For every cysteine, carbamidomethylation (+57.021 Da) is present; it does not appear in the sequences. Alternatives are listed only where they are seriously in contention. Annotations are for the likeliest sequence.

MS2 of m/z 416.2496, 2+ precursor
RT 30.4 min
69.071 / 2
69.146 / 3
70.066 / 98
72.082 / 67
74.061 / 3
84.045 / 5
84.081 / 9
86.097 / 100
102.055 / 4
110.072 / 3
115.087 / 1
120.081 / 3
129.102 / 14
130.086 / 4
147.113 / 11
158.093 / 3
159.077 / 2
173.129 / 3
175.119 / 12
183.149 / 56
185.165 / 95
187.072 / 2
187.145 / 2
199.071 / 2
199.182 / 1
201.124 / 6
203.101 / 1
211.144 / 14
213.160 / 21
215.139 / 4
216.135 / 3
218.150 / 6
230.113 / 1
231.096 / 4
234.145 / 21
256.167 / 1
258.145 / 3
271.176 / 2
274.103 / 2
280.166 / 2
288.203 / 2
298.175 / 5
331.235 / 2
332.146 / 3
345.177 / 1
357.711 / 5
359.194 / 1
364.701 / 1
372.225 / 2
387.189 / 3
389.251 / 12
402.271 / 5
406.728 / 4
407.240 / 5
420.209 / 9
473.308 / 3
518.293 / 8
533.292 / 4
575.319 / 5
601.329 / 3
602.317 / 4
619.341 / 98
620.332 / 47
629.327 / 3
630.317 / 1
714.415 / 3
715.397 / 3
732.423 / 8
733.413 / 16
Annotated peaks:
y1 +R	175.119
y2 +I	288.203
y3 +T	389.251
y4 +E	518.293
y5 +T	619.341
y6 +I	732.423
b2 +VI	213.160
y1-NH3	158.093
y2-NH3	271.176
y3-NH3	372.225
y5-H2O	601.329
y5-NH3	602.317
y6-H2O	714.415
y6-NH3	715.397
y6-H2O++	357.711
a2	185.165
int IT-CO	187.145
int TE-CO	203.101
int IT	215.139
int TE	231.096
int TET	332.146
immonium V	72.082
immonium T	74.061
immonium E-H2O	84.045
immonium L/I	86.097
immonium E	102.055
Peptide: VITETIR
Reliability: very strong, 99%
PTMs: none | Calculated mass: 830.4862 Da | Error: -1.8 ppm | Backbone bonds with an ion: 6 of 6 | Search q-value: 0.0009 | Order taken from the database: none

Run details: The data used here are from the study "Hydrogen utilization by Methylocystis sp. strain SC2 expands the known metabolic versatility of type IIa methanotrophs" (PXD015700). Derived from Methylocystis hydrogenophila. The sample: strain: SC2; material: cells. The protease here was trypsin. The instrument was Q Exactive.